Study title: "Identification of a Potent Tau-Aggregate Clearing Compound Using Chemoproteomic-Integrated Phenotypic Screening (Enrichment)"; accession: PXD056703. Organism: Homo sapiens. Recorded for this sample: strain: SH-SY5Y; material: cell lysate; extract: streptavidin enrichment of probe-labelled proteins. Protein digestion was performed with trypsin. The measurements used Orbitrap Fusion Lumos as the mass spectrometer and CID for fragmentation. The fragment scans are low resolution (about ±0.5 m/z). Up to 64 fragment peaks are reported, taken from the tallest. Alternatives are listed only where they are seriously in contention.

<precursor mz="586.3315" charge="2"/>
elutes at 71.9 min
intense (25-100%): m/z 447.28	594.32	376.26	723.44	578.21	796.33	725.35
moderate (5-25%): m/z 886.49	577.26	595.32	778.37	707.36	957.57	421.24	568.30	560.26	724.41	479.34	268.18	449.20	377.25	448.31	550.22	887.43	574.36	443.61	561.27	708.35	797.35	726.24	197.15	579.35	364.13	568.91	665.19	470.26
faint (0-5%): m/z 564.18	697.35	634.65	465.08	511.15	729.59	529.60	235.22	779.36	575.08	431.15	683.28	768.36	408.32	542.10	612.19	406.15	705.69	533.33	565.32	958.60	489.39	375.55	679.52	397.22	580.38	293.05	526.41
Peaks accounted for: 376.26 is y1 +K(tmt), 447.28 is y2 +A, 594.32 is y3 +F, 723.44 is y4 +E, 886.49 is y5 +Y, 957.57 is y6 +A, 479.34 is y6^2+, 449.20 is b4, 578.21 is b5 +E, 725.35 is b6 +F, 796.33 is b7 +A, 197.15 is b2-H2O, 268.18 is b3-H2O, 431.15 is b4-H2O, 560.26 is b5-H2O, 707.36 is b6-H2O, 778.37 is b7-H2O, 421.24 is a4, 550.22 is a5, 697.35 is a6, 768.36 is a7, 577.26 is precursor-H2O^2+, 377.25 is y1 13C, 448.31 is y2 13C, 561.27 is b5-H2O 13C, 579.35 is b5 13C, 595.32 is y3 13C, 708.35 is b6-H2O 13C, 724.41 is y4 13C, 726.24 is b6 13C, 779.36 is b7-H2O 13C, 797.35 is b7 13C, 887.43 is y5 13C, 958.60 is y6 13C
Candidate sequences:
* LTAYEFAK(tmt) (confident, 99%)
Modifications: a TMT 6/10/11-plex tag on K8
Molecular formula: C53[13C]4H87N10[15N]O15
Theoretical neutral mass: 1170.6488 Da
Precursor mass error: -0.3 ppm
Matched intensity: 84%
Protein: Estradiol 17-beta-dehydrogenase 11 (HSD17B11, Q8NBQ5)
Taxon: Homo sapiens
Observed mass: 1170.648 Da
Order taken from the database: L1-T2